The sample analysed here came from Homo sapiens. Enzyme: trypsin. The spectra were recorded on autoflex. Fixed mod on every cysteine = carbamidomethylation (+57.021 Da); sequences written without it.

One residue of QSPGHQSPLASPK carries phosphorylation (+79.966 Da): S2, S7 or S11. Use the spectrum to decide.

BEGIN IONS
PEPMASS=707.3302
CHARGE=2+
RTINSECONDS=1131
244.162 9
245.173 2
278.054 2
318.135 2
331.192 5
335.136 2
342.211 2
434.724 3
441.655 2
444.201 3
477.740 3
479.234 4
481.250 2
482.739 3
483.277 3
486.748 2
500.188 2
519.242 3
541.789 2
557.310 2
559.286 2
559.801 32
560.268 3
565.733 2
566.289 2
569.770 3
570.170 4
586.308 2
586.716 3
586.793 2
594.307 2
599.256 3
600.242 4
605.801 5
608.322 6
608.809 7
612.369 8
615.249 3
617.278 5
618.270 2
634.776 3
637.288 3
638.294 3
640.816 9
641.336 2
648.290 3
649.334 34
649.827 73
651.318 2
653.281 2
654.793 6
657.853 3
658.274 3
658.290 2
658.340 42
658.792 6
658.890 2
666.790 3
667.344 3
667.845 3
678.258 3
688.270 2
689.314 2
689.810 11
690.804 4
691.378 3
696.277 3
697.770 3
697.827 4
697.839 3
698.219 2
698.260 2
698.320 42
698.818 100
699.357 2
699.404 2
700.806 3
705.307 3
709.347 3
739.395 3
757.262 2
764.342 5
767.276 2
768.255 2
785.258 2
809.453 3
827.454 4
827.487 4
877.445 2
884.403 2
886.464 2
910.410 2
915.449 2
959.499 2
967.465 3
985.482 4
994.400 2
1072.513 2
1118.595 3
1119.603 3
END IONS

S2 accounts for y(11)(2+) at 559.801, y(8) at 827.454 and y(11) at 1118.595, which S7 cannot do. When tested against y(3) at 331.192, y(11)(2+) at 559.801 and y(6) at 612.369, the placement at S2 holds and the placement at S11 does not. Site = S2; peptide = QS[Phospho]PGHQSPLASPK.

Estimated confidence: secure, 99%
Peaks accounted for: 244.162 y(2), 278.054 b(2)-H2O, 331.192 y(3), 441.655 b(8)-NH3(2+), 559.801 y(11)(2+), 570.170 b(5)-NH3, 594.307 y(12)-H3PO4(2+), 612.369 y(6), 617.278 b(6)-H3PO4, 634.776 y(12)-NH3(2+), 658.340 prec-H3PO4(2+), 698.219 b(6)-NH3, 698.320 prec-H2O(2+), 698.818 prec-NH3(2+), 699.404 y(7), 785.258 b(7)-NH3, 809.453 y(8)-H2O, 827.454 y(8), 985.482 b(10)-H3PO4, 994.400 b(9)-H2O, 1072.513 b(11)-H3PO4, 1118.595 y(11), 1119.603 y(11) 13C